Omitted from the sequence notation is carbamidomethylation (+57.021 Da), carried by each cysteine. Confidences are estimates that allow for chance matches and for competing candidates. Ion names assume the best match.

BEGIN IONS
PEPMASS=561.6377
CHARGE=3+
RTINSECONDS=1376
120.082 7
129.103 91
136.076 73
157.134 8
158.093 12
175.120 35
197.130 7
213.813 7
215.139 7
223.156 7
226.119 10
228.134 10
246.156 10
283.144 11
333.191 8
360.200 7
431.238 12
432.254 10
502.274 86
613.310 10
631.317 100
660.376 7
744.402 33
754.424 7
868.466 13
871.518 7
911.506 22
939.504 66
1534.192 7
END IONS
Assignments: 175.120: y1 | 246.156: y2 | 360.200: y3 | 431.238: y4 | 502.274: y5 | 631.317: y6 | 744.402: y7 | 228.134: b3 | 754.424: b7 | 868.466: b8 | 939.504: b9 | 158.093: y1-NH3 | 613.310: y6-H2O | 911.506: a9
Ranking:
- GAVLRQENALEAANAR - 99%
Calculated mass: 1681.8860 Da
Error: +3.1 ppm
Bond coverage: 10 of 15
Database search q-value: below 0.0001
Precursor neutral mass: 1681.891 Da
Order not shown by the fragments: G1-V3, L4-E7

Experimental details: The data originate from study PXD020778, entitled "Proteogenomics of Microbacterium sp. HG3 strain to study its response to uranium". The sample was prepared from Microbacterium sp. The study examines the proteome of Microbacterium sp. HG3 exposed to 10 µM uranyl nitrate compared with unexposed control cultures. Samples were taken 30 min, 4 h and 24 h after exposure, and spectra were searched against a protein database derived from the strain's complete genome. Recorded for this sample: strain: HG3. Proteolysis was carried out with trypsin. Instrument for these spectra: Q Exactive HF.